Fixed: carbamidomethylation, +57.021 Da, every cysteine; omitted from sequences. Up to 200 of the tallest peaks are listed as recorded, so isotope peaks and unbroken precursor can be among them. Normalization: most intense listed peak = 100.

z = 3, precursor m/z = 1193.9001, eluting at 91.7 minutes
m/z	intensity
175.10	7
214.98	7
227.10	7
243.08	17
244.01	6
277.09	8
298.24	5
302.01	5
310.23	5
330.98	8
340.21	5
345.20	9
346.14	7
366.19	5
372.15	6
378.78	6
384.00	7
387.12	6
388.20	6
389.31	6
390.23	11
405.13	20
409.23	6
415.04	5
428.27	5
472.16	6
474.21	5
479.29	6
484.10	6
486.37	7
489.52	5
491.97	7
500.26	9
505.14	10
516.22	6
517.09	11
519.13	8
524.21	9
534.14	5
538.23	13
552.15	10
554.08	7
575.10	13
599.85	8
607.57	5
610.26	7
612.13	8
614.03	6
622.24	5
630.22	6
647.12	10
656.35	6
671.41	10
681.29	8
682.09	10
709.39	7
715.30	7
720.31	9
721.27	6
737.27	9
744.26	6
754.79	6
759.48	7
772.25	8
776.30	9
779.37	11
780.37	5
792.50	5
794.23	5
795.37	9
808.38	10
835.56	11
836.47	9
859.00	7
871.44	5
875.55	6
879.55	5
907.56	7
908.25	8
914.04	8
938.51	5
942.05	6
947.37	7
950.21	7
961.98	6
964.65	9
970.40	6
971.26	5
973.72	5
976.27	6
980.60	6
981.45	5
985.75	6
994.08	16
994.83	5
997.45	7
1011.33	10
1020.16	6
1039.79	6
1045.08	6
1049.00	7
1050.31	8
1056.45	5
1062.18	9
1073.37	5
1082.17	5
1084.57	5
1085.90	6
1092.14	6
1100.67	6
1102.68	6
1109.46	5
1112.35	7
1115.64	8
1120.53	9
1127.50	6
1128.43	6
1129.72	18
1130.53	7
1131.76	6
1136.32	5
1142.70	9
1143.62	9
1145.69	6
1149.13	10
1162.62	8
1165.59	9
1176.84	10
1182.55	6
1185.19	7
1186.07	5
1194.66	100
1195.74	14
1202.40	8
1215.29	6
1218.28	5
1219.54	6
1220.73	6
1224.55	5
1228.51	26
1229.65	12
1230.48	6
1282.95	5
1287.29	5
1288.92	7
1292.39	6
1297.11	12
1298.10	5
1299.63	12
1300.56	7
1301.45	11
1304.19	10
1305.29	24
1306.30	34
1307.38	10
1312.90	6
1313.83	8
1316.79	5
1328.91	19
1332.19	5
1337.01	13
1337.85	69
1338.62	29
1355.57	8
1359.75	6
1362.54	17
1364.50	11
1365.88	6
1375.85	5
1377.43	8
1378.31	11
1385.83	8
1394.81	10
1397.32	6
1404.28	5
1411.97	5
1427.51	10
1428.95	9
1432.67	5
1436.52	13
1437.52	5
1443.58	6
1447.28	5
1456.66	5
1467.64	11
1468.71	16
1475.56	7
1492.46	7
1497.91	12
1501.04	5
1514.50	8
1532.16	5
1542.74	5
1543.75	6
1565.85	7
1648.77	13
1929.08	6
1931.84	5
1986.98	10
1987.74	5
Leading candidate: IEFEQFLPMM[Oxidation]QAISNNKDQATYEDFVEGLR
Certainty: tentative
Alternative assignments: IEFEQFLPM[Oxidation]MQAISNNKDQATYEDFVEGLR, tentative
Source protein: Myosin light chain 1/3, skeletal muscle isoform (MYL1, P05976)
Protein positions: 108-137
Protein's organism: Homo sapiens
Neutral mass: 3578.678 Da
Peaks accounted for for the first candidate: 1228.51 is y10; 243.08 is b2; 1337.01 is y23^2; 1229.65 is y10+i; 1299.63 is y11; 835.56 is y7; 390.23 is b3; 1176.84 is b20^2; 1427.51 is y12; 647.12 is b5; 345.20 is y3; 720.31 is y6; 776.30 is b6-H2O; 519.13 is b4; 1050.31 is y18^2; 950.21 is y16^2; 907.56 is b7; 175.10 is y1; 1300.56 is y11+i; 1543.75 is y13+i; 630.22 is b5-NH3; 1127.50 is y9; 372.15 is b3-H2O; 1542.74 is y13; 474.21 is y4; 794.23 is b6; 1109.46 is y9-H2O

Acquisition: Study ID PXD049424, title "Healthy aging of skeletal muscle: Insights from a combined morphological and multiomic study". The sample was prepared from Homo sapiens. Recorded for this sample: material: skeletal muscle biopsy; clinical group: healthy (no neuromuscular disorder); extract: whole tissue protein lysate, tryptic digest. Proteins were subjected to digestion with trypsin. The mass spectrometer used was Orbitrap Fusion Lumos, with HCD as the fragmentation method. Fragment m/z values are accurate only to about 0.5.